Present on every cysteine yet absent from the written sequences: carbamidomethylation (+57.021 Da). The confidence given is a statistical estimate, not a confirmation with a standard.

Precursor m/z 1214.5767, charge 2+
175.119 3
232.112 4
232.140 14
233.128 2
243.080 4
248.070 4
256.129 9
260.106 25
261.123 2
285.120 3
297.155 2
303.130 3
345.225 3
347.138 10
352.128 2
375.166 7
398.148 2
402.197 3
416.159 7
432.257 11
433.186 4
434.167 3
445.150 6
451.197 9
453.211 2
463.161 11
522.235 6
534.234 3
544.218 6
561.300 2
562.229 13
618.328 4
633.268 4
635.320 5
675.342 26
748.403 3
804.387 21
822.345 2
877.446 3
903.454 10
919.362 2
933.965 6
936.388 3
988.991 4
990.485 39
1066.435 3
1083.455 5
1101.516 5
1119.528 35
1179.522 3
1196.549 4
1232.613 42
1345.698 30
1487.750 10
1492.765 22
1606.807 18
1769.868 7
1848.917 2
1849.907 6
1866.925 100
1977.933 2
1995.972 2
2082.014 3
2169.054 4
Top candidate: VCSSQPYNFLLESVEGGESIGR (very strong, 99%)
Molecular formula: C104H162N28O37S
Theoretical neutral mass: 2427.1376 Da
Matched intensity: 89%
Bond coverage: 19 of 21
From protein: Anthranilate synthase component 1 (trpE, P20170)
Protein positions: 39-60
Taxon: Synechocystis sp.
Neutral mass: 2427.139 Da
Order not fixed by the main ion series: V1-C2
Marked peaks:
175.119  y1
232.112  a2
232.140  y2
233.128  internal PY-CO
248.070  internal CS
260.106  b2
261.123  internal PY
285.120  internal SSQ-H2O
303.130  internal SSQ
345.225  y3
347.138  b3
375.166  internal PYN
416.159  b4-H2O
432.257  y4
434.167  b4
463.161  internal CSSQ
522.235  internal PYNF
534.234  a5
544.218  b5-H2O
561.300  y5
562.229  b5
635.320  internal PYNFL
675.342  y7
748.403  internal PYNFLL
804.387  y8
822.345  b7
903.454  y9
919.362  b8-NH3
933.965  y17(2+)
936.388  b8
988.991  y18-H2O(2+)
990.485  y10
1066.435  b9-NH3
1083.455  b9
1101.516  y11-H2O
1119.528  y11
1179.522  b10-NH3
1196.549  b10
1232.613  y12
1345.698  y13
1492.765  y14
1606.807  y15
1769.868  y16
1848.917  y17-H2O
1849.907  y17-NH3
1866.925  y17
2082.014  y19
2169.054  y20

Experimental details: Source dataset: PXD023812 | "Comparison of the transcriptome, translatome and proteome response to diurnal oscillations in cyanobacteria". The specimen is from Synechocystis sp. PCC 6803 substr. GT-I. The peptides result from digestion with trypsin. The instrument was Q Exactive HF, and the fragmentation method was HCD.